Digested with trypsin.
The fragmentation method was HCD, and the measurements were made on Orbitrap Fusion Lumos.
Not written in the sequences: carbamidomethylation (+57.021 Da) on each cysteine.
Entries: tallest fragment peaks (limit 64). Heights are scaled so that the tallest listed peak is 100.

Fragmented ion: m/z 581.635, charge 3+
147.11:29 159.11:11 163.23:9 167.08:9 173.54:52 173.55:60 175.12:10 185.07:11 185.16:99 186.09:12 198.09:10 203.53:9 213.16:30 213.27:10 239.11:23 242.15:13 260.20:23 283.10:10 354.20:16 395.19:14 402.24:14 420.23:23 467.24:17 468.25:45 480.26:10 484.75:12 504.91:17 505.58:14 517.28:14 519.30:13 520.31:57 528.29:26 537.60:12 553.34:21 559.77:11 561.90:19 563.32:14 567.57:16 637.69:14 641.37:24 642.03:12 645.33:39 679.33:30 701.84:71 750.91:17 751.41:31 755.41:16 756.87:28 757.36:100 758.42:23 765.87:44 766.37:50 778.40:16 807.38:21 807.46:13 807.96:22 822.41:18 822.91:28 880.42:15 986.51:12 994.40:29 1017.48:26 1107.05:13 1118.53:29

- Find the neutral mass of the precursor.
  (m/z − 1.00728) × 3 = 1741.883 Da.

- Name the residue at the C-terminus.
  K, lysine.

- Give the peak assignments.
  m/z 147.11: y1
m/z 260.20: y2
m/z 520.31: y4
m/z 880.42: y7
m/z 1017.48: y8
m/z 1118.53: y9
m/z 559.77: y9(2+)
m/z 701.84: y12(2+)
m/z 765.87: y13(2+)
m/z 822.41: y14(2+)
m/z 213.16: b2
m/z 756.87: y13-H2O(2+)
m/z 757.36: y13-NH3(2+)
m/z 185.16: a2
m/z 766.37: y13(2+)+i
m/z 822.91: y14(2+)+i

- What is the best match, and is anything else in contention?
  VLQGNITHCAEPYIK
How sure: almost certain

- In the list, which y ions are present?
  y1, y2, y4, y7, y8, y9, y12, y13 and y14.

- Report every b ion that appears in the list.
  b2.